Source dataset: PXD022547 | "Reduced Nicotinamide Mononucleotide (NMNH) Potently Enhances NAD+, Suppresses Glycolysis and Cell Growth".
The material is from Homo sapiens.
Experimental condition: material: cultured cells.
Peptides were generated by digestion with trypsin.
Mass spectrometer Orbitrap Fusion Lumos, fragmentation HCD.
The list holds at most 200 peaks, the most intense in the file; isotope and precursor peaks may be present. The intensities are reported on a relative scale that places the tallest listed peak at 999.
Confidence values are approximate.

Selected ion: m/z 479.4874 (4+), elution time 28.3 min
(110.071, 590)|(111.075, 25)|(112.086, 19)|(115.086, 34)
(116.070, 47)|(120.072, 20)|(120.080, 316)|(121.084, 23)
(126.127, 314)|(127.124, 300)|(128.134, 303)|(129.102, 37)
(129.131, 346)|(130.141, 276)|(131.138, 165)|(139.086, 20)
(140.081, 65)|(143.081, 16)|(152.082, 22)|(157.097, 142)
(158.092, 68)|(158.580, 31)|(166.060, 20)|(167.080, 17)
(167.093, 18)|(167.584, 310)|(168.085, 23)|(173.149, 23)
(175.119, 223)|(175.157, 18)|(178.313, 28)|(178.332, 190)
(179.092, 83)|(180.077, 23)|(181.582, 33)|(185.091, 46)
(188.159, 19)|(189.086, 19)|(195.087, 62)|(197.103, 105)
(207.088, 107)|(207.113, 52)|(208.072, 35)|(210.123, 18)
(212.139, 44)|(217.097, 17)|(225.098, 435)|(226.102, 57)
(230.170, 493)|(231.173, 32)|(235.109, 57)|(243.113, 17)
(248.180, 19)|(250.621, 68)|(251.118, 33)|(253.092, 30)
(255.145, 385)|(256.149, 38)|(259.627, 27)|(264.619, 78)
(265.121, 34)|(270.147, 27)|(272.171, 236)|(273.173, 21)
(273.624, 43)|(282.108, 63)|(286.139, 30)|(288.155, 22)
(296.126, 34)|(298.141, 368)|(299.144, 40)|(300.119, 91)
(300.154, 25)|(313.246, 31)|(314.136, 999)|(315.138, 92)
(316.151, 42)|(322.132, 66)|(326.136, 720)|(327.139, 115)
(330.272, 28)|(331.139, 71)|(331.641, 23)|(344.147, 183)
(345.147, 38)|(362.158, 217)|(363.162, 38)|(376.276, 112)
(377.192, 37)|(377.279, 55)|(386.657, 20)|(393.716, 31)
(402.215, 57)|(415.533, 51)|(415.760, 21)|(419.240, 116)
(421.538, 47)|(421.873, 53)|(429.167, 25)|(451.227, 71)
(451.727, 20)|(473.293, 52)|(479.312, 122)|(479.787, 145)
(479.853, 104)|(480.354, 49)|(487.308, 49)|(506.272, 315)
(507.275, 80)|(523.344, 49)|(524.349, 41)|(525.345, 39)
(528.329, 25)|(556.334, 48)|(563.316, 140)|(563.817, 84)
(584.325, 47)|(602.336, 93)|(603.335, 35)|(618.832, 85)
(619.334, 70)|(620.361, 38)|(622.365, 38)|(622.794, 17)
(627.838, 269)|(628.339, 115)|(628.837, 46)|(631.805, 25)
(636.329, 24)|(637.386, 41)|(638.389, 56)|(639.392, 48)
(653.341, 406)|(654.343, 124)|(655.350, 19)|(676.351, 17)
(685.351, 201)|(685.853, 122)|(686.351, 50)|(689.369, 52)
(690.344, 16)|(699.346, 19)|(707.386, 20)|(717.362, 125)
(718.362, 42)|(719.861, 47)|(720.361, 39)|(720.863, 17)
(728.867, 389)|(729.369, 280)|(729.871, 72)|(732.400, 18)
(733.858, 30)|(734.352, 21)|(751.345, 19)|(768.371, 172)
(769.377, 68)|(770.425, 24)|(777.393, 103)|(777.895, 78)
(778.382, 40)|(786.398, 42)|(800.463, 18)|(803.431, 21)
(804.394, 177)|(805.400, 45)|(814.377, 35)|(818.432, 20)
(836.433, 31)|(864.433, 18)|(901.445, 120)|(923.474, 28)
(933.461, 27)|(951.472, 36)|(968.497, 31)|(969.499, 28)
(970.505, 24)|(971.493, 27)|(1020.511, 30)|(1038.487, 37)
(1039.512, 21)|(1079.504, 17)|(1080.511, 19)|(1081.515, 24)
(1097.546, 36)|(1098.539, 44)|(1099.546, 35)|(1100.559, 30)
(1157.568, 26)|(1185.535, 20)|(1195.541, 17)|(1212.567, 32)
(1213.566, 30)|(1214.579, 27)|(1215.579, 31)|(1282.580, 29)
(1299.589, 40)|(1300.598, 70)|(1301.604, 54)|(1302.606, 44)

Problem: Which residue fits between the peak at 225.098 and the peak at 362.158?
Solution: Observed difference: 137.060. Matching residue: histidine (H). Residue mass: 137.059.

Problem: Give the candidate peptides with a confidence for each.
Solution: HSHPSDEK(tmt)DFSFPR, 99%

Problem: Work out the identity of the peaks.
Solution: 175.12: y_1, 272.17: y_2, 419.24: y_3, 210.12: y_3++, 506.27: y_4, 653.34: y_5, 768.37: y_6, 563.32: y_7++, 627.84: y_8++, 685.35: y_9++, 728.87: y_10++, 777.39: y_11++, 225.10: b_2, 362.16: b_3, 181.58: b_3++, 273.62: b_5++, 331.14: b_6++, 631.81: b_9++, 421.54: b_9+++, 158.09: y_1-NH3, 255.15: y_2-NH3, 402.22: y_3-NH3, 751.35: y_6-NH3, 618.83: y_8-H2O++, 676.35: y_9-H2O++, 719.86: y_10-H2O++, 207.09: b_2-H2O, 344.15: b_3-H2O, 264.62: b_5-H2O++, 322.13: b_6-H2O++, 386.66: b_7-H2O++, 622.79: b_9-H2O++, 197.10: a_2, 157.10: PS-CO internal, 167.08: PS-H2O internal, 185.09: PS internal, 207.11: FS-CO internal, 217.10: FS-H2O internal, 235.11: FS internal, 282.11: PSD-H2O internal, 300.12: PSD internal, 473.29: K(tmt)D internal, 487.31: EK(tmt) internal, 584.33: DEK(tmt)-H2O internal, 602.34: DEK(tmt) internal, 620.36: K(tmt)DF internal, 689.37: SDEK(tmt) internal, 717.36: DEK(tmt)D internal, 901.45: PSDEK(tmt)D internal, 110.07: Imm-H, 112.09: Imm-R-NH3, 120.08: Imm-F, 230.17: cleaved tag, 126.13: tag reporter, 127.12: tag reporter, 128.13: tag reporter, 129.13: tag reporter, 130.14: tag reporter, 131.14: tag reporter, 111.08: Imm-H M+1, 121.08: Imm-F M+1, 226.10: b_2 M+1, 231.17: cleaved tag M+1, 256.15: y_2-NH3 M+1, 265.12: b_5-H2O++ M+1, 273.17: y_2 M+1, 331.64: b_6++ M+1, 345.15: b_3-H2O M+1, 363.16: b_3 M+1, 421.87: b_9+++ M+1, 507.28: y_4 M+1, 563.82: y_7++ M+1, 603.34: DEK(tmt) internal M+1, 619.33: y_8-H2O++ M+1, 628.34: y_8++ M+1, 628.84: y_8++ M+2, 654.34: y_5 M+1, 655.35: y_5 M+2, 685.85: y_9++ M+1, 686.35: y_9++ M+2, 718.36: DEK(tmt)D internal M+1, 720.36: y_10-H2O++ M+1, 720.86: y_10-H2O++ M+2, 729.37: y_10++ M+1, 729.87: y_10++ M+2, 769.38: y_6 M+1, 777.90: y_11++ M+1

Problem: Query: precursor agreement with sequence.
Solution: The calculated m/z is 479.4879, so the error is -0.9 ppm.

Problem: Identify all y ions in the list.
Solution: y1, y2, y3, y4, y5, y6, y7, y8, y9, y10 and y11.

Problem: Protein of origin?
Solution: Anion exchange protein 2 (SLC4A2, P04920), residues 427 to 440.

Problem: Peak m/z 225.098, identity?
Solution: It is b_2 at m/z 225.098: the first 2 residues (HS), charge 1+.